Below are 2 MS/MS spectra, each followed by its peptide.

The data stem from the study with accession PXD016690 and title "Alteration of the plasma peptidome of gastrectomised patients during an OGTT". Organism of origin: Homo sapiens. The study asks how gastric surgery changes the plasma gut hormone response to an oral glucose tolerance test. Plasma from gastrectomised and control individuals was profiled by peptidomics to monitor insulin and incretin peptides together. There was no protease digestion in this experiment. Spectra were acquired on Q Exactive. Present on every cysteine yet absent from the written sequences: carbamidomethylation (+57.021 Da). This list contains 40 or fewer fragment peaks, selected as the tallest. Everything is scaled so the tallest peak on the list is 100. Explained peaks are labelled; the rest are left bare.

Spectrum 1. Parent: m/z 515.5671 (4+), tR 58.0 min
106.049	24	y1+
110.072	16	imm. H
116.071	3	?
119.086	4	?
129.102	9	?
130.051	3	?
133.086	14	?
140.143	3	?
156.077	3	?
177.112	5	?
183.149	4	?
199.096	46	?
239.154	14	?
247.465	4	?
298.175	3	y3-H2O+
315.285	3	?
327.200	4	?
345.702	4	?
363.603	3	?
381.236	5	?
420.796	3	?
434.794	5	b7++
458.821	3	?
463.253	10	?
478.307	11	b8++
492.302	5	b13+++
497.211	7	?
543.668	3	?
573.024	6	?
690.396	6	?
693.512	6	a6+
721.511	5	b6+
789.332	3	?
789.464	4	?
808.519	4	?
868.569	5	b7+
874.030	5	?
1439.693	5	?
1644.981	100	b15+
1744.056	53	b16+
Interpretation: KPRLLLFSPSVVHLGVPLS
Probability correct: 90%

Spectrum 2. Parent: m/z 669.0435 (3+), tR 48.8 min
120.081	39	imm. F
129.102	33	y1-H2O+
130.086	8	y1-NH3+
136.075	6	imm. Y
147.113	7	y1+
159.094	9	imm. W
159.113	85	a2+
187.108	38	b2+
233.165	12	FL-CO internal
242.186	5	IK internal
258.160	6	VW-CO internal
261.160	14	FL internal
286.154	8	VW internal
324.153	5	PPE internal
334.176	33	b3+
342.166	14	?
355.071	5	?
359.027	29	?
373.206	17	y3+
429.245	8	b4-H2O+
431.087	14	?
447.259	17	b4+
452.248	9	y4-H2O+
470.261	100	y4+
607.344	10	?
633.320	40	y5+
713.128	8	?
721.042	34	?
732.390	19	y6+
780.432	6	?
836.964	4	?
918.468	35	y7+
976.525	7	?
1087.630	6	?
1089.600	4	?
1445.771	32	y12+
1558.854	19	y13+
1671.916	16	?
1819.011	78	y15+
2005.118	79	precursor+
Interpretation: SVFLIKGDKVWVYPPEK
Probability correct: 99%